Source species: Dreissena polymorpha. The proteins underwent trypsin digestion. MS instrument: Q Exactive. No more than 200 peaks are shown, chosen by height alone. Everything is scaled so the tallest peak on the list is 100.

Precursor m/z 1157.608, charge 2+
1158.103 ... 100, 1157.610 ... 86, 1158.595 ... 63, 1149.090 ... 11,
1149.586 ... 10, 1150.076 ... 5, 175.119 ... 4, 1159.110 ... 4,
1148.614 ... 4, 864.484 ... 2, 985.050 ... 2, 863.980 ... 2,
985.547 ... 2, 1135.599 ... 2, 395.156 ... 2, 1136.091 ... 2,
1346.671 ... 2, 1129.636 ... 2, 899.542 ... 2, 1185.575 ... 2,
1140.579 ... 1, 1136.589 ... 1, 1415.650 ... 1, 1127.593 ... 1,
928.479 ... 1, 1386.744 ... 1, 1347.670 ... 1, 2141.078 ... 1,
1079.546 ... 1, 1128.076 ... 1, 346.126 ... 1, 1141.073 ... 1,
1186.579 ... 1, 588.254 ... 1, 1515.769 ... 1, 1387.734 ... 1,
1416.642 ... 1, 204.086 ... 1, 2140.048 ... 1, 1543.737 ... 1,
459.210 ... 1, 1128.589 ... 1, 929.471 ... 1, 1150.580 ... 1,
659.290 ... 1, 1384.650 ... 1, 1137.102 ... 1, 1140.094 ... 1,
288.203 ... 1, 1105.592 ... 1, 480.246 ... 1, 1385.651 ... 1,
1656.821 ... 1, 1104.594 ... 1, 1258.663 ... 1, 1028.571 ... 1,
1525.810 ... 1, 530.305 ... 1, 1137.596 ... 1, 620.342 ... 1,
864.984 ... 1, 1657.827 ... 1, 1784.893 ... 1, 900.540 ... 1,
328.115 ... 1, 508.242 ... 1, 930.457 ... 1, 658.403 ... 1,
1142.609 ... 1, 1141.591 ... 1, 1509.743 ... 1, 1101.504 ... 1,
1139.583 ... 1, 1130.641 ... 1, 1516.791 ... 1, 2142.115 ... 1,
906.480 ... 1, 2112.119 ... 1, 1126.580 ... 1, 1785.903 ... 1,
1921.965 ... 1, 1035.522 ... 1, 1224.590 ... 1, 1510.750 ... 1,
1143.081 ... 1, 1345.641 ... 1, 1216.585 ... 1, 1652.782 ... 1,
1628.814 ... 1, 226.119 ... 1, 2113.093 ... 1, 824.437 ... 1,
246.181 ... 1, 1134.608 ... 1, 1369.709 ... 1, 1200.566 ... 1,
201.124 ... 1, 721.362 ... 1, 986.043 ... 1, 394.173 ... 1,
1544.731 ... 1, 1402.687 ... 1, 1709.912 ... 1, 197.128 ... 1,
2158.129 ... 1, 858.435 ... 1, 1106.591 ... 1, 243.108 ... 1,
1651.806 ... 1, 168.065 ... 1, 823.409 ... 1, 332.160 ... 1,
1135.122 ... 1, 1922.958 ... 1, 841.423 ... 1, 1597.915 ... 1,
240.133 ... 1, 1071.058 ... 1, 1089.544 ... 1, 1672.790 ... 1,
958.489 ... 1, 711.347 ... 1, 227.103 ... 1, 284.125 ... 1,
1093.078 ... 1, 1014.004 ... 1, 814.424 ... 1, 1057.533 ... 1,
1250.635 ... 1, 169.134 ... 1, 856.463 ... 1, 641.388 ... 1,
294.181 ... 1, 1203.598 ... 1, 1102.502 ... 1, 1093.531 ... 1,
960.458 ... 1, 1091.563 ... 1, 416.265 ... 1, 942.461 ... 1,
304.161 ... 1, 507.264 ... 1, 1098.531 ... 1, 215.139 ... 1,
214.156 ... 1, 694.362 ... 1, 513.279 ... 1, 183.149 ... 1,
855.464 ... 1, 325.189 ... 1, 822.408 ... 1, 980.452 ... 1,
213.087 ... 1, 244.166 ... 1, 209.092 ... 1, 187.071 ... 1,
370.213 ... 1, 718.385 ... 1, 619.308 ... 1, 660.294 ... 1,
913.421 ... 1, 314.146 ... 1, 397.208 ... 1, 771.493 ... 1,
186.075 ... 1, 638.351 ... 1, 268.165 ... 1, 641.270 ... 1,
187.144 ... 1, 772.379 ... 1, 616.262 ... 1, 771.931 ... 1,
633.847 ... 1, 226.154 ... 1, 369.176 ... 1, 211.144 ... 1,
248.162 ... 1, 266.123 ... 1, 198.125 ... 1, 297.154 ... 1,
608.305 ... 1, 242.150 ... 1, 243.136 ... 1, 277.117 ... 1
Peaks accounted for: 175.119 y1 | 288.203 y2 | 416.265 y3 | 530.305 y4 | 658.403 y5 | 771.493 y6 | 899.542 y7 | 1028.571 y8 | 1129.636 y9 | 1258.663 y10 | 1386.744 y11 | 771.931 y12²⁺ | 863.980 y14²⁺ | 985.050 y16²⁺ | 1093.078 y18²⁺ | 346.126 b3 | 459.210 b4 | 588.254 b5 | 659.290 b6 | 772.379 b7 | 928.479 b8 | 1185.575 b10 | 1415.650 b12 | 1543.737 b13 | 1656.821 b14 | 1784.893 b15 | 1014.004 b17²⁺ | 2140.048 b18 | 513.279 y4-NH3 | 1369.709 y11-NH3 | 1525.810 y12-NH3 | 1709.912 y14-NH3 | 855.464 y14-NH3²⁺ | 328.115 b3-H2O | 641.270 b6-H2O | 1628.814 a14 | 1148.614 p-H2O²⁺ | 1149.090 p-NH3²⁺ | 1157.610 p²⁺ | 214.156 int(QL-CO) | 215.139 int(EL-CO) | 242.150 int(QL) | 243.108 int(NQ) | 243.136 int(EL) | 660.294 b6+i | 864.484 y14²⁺+i | 864.984 y14²⁺+2i | 900.540 y7+i | 985.547 y16²⁺+i | 986.043 y16²⁺+2i | 1130.641 y9+i | 1149.586 p-NH3²⁺+i | 1158.103 p²⁺+i | 1158.595 p²⁺+2i | 1186.579 b10+i | 1416.642 b12+i | 1544.731 b13+i | 1657.827 b14+i | 1785.903 b15+i
Rank 1: (ac)-SSELEALRQETEQLKNQIR
Probability correct: 99%
Mods: acetylation on the N-terminus | Molecular formula: C96H164N30O36 | Calculated mass: 2313.1925 Da | Explained intensity: 83% | Cleavages seen: 17 of 18 | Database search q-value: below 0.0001 | Species: Dreissena polymorpha | Order not fixed by the main ion series: S2-E3